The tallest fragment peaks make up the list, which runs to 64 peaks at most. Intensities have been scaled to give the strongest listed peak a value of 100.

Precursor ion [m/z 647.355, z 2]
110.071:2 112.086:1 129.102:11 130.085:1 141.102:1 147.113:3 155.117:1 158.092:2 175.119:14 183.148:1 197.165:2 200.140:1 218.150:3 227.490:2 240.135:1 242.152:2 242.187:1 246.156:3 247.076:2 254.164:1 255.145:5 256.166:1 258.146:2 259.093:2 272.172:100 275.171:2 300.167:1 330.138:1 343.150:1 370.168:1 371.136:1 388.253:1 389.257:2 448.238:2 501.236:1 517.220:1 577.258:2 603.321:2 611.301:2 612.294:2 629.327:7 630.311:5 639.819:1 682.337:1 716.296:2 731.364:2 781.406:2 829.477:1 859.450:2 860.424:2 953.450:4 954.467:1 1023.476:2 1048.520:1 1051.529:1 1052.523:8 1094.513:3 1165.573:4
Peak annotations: 147.113 is y1+ +K, 218.150 is y2+ +A, 448.238 is y4+ +TE, 611.301 is y5+ +Y, 682.337 is y6+ +A, 781.406 is y7+ +V, 953.450 is y9+ +GD, 1052.523 is y10+ +V, 242.187 is b2+ +KI, 129.102 is y1-H2O+, 130.085 is y1-NH3+, 200.140 is y2-H2O+
Call: KIVGDVAYTEAK - highly likely, 90%
Modifications: none | Formula: C58H96N14O19 | Monoisotopic mass: 1292.6976 Da | Share of listed intensity explained: 17% | Cleavages seen: 8 of 11 | Protein: C-1-tetrahydrofolate synthase, cytoplasmic (MTHFD1, A4FUD0) | Location: 251-262 | Organism: Bos taurus

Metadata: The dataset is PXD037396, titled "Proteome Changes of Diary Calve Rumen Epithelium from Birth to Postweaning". Material from Bos taurus was analysed. Experimental condition: strain: Holstein; material: rumen epithelium. Enzyme: trypsin. Fragment spectra were generated by HCD and measured on Q Exactive HF.